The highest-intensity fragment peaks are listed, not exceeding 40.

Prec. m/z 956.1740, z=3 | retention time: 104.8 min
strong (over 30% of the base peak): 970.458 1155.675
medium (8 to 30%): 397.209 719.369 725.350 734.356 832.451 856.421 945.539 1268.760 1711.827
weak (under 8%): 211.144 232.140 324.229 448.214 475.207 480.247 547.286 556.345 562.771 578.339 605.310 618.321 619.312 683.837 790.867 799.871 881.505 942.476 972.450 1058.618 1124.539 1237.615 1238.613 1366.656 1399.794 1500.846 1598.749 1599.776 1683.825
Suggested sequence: C[+57.0215]GSR[+14.0157]PPPGFPGLETMLPLLLTAVSEGR
Probability correct: 0.85
Alternatives: another sequence or form, probability 0.15
Mods: carbamidomethylation on C1 and methylation on R4; Formula: C127H208N34O37S2; Mass error: +4.2 ppm; Explained intensity: 90%; Bond coverage: 16 of 26; Protein: Multifunctional protein CAD (CAD, P27708); Protein's organism: Homo sapiens; Precursor neutral mass: 2865.500 Da; Residues whose order the peaks leave open: C1-R4, P5-F9, P10-G11, S24-E25, G26-R27
Annotated peaks: 211.144 is LP internal, 232.140 is y2, 324.229 is LPL internal, 397.209 is PGLE internal, 448.214 is y4, 475.207 is b4, 547.286 is y5, 562.771 is b11^2+, 578.339 is y11^2+, 618.321 is y6, 619.312 is b12^2+, 683.837 is b13^2+, 719.369 is y7, 725.350 is b14-H2O^2+, 734.356 is b14^2+, 790.867 is b15-H2O^2+, 799.871 is b15^2+, 832.451 is y8, 856.421 is b16^2+, 945.539 is y9, 970.458 is b9, 1058.618 is y10, 1124.539 is b11, 1155.675 is y11, 1237.615 is b12, 1238.613 is b12 M+1, 1268.760 is y12, 1366.656 is b13, 1399.794 is y13, 1500.846 is y14, 1598.749 is b15, 1711.827 is b16

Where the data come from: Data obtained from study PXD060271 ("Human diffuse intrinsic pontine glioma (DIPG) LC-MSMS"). The sample originates from Homo sapiens. The sample: material: cells; extract: anti-Flag immunoprecipitation. Proteins were subjected to digestion with trypsin. Setup: Q Exactive HF, HCD.